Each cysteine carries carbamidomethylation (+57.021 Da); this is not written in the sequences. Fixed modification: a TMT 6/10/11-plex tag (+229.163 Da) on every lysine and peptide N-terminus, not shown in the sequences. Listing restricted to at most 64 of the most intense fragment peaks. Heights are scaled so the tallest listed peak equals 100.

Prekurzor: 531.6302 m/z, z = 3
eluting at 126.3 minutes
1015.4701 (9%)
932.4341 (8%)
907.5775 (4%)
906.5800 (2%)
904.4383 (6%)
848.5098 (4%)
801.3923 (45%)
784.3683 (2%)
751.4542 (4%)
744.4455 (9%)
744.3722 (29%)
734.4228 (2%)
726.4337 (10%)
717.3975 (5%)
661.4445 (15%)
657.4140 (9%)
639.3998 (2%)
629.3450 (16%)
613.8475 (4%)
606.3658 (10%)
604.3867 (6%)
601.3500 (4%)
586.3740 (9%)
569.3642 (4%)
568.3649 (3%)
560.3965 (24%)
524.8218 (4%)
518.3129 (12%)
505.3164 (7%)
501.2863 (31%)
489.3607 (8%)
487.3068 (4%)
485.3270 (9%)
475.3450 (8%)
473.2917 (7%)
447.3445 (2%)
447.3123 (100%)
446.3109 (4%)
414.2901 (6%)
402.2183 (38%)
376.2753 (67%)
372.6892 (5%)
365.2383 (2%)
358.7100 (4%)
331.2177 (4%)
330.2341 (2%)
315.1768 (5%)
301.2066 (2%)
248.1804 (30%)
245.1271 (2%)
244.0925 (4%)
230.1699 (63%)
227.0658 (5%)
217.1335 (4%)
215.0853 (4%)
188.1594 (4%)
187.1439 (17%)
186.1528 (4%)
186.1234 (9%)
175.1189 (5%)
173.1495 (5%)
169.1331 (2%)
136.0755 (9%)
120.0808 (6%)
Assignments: 376.2753 y1+, 447.3123 y2+, 560.3965 y3+, 661.4445 y4+, 402.2183 b2+, 501.2863 b3+, 629.3450 b4+, 744.3722 b5+, 801.3923 b6+, 932.4341 b7+, 784.3683 b6-NH3+, 1015.4701 b8-H2O+, 473.2917 a3+, 601.3500 a4+, 904.4383 a7+, 244.0925 internal QD, 230.1699 tag ion
Peptide candidates:
- GDVQDGMTIAK - almost certain, 99%
Modifications: only the fixed ones
Chemical formula: C62[13C]8H119N15[15N]2O22S
Calculated monoisotopic mass: 1591.8645 Da
Explained intensity: 63%
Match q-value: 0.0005
Protein: Aldehyde dehydrogenase, mitochondrial (ALDH2, P05091)
Residues: 404-414
Taxon: Homo sapiens
Measured neutral mass: 1591.869 Da
Cleavage: one end was not made by the enzyme
Order taken from the database: G1-D2

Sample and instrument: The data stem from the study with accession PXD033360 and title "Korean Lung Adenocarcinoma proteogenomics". The material is from Homo sapiens. Sample details: material: lung tissue; clinical group: never-smoker lung adenocarcinoma without EGFR or ALK alteration; extract: tryptic peptides, high-pH reversed-phase fraction, global proteome; fraction: 8. Protein digestion was performed with trypsin. MS/MS on Q Exactive, fragmentation by HCD.